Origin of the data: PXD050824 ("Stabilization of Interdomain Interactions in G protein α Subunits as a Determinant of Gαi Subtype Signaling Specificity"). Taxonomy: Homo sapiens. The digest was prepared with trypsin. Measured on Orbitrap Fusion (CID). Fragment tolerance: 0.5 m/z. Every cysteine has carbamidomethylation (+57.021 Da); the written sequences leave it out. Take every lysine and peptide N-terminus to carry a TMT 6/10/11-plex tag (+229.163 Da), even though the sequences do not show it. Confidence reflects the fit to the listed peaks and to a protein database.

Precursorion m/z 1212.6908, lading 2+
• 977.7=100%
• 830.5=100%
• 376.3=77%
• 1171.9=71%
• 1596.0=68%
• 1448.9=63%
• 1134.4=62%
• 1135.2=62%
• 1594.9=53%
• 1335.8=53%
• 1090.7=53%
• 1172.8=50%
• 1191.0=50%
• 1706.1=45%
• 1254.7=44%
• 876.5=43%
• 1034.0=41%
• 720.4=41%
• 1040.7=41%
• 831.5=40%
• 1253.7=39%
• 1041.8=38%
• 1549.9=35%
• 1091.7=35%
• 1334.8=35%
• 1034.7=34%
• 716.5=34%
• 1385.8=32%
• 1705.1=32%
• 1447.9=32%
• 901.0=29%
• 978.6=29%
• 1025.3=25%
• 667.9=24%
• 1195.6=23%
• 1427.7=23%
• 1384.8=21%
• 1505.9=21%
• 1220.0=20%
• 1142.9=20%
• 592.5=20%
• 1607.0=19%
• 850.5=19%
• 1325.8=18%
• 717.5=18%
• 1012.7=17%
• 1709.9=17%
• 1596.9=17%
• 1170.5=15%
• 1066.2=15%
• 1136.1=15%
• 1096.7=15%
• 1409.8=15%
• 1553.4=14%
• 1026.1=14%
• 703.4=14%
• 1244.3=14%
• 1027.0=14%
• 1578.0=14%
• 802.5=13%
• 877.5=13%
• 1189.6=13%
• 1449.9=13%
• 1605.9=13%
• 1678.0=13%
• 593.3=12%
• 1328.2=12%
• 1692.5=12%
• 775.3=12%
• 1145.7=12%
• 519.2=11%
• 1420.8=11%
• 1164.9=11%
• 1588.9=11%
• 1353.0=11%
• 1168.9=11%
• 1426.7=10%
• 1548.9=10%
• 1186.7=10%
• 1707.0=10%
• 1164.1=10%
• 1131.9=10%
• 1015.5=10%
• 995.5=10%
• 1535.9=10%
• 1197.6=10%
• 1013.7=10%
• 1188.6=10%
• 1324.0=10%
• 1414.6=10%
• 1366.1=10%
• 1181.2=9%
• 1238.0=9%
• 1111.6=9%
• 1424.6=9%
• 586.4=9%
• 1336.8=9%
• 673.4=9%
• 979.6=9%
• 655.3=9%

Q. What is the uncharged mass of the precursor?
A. Computed: 2423.367 Da. Method: (m/z − 1.00728) × 2.

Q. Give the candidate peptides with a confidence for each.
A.
1. EKNPLMYLTGVQTDK (99%)

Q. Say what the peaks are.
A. 376.3 y1, 592.5 y3, 703.4 y4-NH3, 716.5 b2, 717.5 b2 M+1, 720.4 y4, 802.5 a3 or y5-NH3, 830.5 b3, 831.5 b3 M+1, 876.5 y6, 877.5 y6 M+1, 977.7 y7, 978.6 y7 M+1, 1012.7 a5, 1040.7 b5, 1090.7 y8, 1091.7 y8 M+1, 1253.7 y9, 1334.8 b7, 1384.8 y10, 1447.9 b8, 1548.9 b9, 1588.9 b10-NH3, 1594.9 y12, 1605.9 b10, 1705.1 b11